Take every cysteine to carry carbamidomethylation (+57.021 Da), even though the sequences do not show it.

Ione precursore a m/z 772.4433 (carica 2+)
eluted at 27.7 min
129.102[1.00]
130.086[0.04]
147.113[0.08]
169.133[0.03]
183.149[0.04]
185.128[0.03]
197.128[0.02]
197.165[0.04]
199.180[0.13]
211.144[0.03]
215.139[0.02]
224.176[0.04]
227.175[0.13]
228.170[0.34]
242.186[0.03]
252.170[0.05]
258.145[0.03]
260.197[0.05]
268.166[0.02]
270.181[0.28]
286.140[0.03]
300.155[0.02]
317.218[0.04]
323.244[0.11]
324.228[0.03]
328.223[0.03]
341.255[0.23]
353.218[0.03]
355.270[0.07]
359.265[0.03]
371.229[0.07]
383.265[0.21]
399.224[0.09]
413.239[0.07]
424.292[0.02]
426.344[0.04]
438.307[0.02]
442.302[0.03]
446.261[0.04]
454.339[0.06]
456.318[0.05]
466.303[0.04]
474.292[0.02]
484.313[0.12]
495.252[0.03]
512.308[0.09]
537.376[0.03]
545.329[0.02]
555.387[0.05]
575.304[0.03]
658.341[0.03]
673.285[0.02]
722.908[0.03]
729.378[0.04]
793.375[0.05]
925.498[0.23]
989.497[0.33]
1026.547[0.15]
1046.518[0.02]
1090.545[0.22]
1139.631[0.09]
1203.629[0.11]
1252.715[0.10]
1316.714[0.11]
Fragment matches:
y1	147.113
y2	260.197
y3	317.218
y4	446.261
y5	575.304
y7	793.375
y9	989.497
y9++	495.252
y10	1090.545
y11	1203.629
y12	1316.714
y13++	722.908
b2	228.170
b3	341.255
b4	454.339
b5	555.387
y1-H2O	129.102
y1-NH3	130.086
y2-H2O	242.186
y6-CH4SO	658.341
y7-CH4SO	729.378
y9-CH4SO	925.498
y10-CH4SO	1026.547
y11-CH4SO	1139.631
y12-CH4SO	1252.715
b2-NH3	211.144
b3-H2O	323.244
b3-NH3	324.228
b5-H2O	537.376
a4	426.344
int(PVA)	268.166
int(EGL)	300.155
int(LIT)	328.223
int(KLI)	355.270
int(KLIT)	456.318
int(PVAM[+15.9949]EE)	673.285
Best candidate: VKLITPVAM[+15.9949]EEGLK
Reliability: 99%
Molecular formula: C69H122N16O21S
Error: +1.9 ppm
Share of listed intensity explained: 69%
Backbone bonds with an ion: 11 of 13
Source protein: Elongation factor Tu (tuf, A3DJ00)
Organism: Acetivibrio thermocellus
Order not fixed by the main ion series: P6-V7, A8-M9

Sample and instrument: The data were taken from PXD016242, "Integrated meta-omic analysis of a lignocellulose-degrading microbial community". Sample details: organism: SEM1b microbial consortium (Ruminiclostridium thermocellum, Coprothermobacter proteolyticus, Methanothermobacter thermautotrophicus and others); material: cells from culture; medium: spruce cellulose medium; time: 23 h. The enzyme used for digestion was trypsin. Instrument: Q Exactive, HCD.